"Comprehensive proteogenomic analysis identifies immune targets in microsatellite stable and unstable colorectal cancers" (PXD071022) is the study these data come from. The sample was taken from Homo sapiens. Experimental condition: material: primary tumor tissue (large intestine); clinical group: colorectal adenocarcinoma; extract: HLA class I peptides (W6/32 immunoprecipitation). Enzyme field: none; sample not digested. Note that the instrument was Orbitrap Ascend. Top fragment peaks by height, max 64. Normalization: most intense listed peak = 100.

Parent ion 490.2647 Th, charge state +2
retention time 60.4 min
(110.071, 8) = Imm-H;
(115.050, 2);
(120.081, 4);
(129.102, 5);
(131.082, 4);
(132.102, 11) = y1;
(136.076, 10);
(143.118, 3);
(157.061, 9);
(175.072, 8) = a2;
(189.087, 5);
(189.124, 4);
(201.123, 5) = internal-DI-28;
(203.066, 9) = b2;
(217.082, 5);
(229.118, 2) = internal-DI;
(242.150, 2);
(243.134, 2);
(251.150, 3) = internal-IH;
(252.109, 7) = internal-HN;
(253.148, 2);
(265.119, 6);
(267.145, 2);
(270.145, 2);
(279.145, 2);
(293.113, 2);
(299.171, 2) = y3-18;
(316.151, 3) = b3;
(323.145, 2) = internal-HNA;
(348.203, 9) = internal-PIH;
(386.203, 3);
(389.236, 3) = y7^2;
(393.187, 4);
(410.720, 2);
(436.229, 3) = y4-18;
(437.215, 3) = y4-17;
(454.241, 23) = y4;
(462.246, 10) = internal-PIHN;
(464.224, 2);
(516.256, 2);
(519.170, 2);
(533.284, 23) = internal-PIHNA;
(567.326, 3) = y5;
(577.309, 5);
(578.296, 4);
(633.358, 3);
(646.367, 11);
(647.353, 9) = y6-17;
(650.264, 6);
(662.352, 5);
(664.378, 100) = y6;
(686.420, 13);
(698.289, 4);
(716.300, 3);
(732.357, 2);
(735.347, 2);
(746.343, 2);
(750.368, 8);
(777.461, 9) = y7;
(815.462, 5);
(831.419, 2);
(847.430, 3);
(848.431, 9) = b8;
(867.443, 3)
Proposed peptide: SDIPIHNAL (confidence 99%)
Mods: none
Monoisotopic mass: 978.5134 Da
Error: +1.4 ppm
Explained intensity: 61%
Bonds covered: 5 of 8
Source protein: Guanylate cyclase soluble subunit alpha-1 (GUCY1A1, Q02108)
Order taken from the database: S1-D2, H6-A8